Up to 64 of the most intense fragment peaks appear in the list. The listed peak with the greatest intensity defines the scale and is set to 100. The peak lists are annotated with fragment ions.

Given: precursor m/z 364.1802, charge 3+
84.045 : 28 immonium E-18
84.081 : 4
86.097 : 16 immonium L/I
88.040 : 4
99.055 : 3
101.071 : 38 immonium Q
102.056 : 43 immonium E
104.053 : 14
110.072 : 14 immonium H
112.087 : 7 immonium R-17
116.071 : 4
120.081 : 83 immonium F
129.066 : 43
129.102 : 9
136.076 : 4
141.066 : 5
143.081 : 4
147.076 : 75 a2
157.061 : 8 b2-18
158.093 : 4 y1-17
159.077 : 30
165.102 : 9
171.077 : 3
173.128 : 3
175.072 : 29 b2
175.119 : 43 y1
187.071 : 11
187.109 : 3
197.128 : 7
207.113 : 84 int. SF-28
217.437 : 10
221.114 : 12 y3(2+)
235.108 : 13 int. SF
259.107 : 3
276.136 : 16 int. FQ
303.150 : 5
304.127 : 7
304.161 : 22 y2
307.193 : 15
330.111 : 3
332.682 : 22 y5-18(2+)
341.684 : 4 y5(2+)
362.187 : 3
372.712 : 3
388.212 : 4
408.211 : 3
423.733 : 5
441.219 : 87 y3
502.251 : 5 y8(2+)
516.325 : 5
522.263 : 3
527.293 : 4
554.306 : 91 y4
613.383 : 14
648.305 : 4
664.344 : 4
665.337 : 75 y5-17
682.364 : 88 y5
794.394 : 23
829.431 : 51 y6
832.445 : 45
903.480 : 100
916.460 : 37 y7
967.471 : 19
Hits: {"SSSFQIHER": 0.99}
PTMs: none | Molecular formula: C46H71N15O16 | Bond coverage: 8 of 8 | Species: Homo sapiens

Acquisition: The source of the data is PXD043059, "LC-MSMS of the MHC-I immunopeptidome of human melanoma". The material is from Homo sapiens. Conditions of this sample: extract: MHC class I immunoprecipitated peptides. The peptides were analyzed without enzymatic digestion. The peptides were measured on orbitrap.